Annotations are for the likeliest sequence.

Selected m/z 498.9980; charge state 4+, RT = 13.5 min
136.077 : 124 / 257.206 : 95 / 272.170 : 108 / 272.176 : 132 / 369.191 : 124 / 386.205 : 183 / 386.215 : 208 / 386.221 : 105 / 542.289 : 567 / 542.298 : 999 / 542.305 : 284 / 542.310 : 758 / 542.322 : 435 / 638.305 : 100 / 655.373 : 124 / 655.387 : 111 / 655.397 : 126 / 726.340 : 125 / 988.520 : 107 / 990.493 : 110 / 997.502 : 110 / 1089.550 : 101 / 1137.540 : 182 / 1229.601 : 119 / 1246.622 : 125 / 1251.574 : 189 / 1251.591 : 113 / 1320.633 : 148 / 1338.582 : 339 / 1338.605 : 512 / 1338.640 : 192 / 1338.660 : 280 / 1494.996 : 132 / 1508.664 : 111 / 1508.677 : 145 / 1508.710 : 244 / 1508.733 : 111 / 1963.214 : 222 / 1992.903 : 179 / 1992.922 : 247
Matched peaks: 272.170 = y_2 +PR | 386.215 = y_3 +N | 542.305 = y_5 +GV | 655.387 = y_6 +L | 990.493 = b_7 | 1137.540 = b_8 +M[Oxidation] | 1251.574 = b_9 +N | 1338.605 = b_10 +S | 726.340 = b_11(2+) +L | 1508.710 = b_12 +G | 369.191 = b_3-18
Peptide: ERTFRNWM[Oxidation]NSLGVNPR (0.99)
Error: -6.0 ppm
Explained intensity: 25%
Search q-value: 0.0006
From protein: Plastin-2 (LCP1, P13796)
Protein positions: 397-412
Organism: Homo sapiens
Order not shown by the fragments: E1-W7, P15-R16

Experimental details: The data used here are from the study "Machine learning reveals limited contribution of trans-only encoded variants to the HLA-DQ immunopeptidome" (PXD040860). The material is from Homo sapiens. The peptides under study were measured in the absence of a protease digestion step. Measured on TripleTOF 5600.